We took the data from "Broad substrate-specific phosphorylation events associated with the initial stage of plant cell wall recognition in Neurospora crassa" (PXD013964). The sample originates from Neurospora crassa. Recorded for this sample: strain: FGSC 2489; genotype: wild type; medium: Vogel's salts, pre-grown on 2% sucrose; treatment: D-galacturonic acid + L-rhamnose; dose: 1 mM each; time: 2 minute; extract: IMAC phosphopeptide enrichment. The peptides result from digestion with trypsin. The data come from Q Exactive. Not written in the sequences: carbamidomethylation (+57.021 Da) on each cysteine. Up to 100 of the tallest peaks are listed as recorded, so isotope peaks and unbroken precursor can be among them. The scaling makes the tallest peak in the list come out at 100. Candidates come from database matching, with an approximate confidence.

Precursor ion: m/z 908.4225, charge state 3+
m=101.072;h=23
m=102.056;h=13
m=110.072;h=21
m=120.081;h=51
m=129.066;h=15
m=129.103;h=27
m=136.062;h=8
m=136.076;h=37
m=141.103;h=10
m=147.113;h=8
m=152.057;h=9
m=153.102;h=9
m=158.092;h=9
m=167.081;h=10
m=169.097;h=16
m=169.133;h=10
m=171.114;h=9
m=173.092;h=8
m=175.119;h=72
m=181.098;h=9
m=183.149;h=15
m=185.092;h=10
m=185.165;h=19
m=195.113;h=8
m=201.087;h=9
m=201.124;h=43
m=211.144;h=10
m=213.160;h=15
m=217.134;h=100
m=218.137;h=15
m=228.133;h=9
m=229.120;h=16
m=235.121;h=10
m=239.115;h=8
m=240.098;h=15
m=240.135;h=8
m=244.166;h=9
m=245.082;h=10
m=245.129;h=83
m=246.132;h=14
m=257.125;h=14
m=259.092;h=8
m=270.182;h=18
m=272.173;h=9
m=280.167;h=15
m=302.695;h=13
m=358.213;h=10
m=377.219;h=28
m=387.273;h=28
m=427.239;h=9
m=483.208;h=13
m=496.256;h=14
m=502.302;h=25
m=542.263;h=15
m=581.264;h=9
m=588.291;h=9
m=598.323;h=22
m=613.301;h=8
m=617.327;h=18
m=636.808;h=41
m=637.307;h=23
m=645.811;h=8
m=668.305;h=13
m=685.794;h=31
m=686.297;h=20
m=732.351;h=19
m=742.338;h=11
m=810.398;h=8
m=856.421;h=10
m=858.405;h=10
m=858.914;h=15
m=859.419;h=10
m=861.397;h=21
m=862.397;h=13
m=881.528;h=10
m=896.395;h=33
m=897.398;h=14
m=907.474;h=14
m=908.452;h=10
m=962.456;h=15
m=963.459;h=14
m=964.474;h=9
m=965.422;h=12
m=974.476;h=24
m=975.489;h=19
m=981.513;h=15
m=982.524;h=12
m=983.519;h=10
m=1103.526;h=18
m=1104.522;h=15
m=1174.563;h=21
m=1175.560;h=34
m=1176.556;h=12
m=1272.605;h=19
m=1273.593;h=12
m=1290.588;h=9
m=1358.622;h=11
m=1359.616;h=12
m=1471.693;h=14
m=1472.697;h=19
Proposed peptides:
  VLGVGWEDLQQQPPLS(+79.97)PMSYQDR | 90%
Mods: phosphorylation on S16 | Chemical formula: C117H180N31O40PS | Explained intensity: 28% | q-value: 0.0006 | From protein: MAPKK kinase (nrc-1, Q7RVY6) | Organism: Neurospora crassa | Measured neutral mass: 2722.246 Da
Assigned peaks:
101.07 → immonium Q
102.06 → immonium E
136.08 → immonium Y
158.09 → y1-NH3
175.12 → y1
185.17 → a2
213.16 → b2
270.18 → b3
483.21 → y8-H3PO4(2+)
581.26 → y4
636.81 → y11-H3PO4(2+)
637.31 → y11-H3PO4(2+) M+1
668.31 → y5
685.79 → y11(2+)
686.30 → y11(2+) M+1
856.42 → b8
896.40 → y7
897.40 → y7 M+1
965.42 → y8-H3PO4
1175.56 → y10-H3PO4
1176.56 → y10-H3PO4 M+1
1272.61 → y11-H3PO4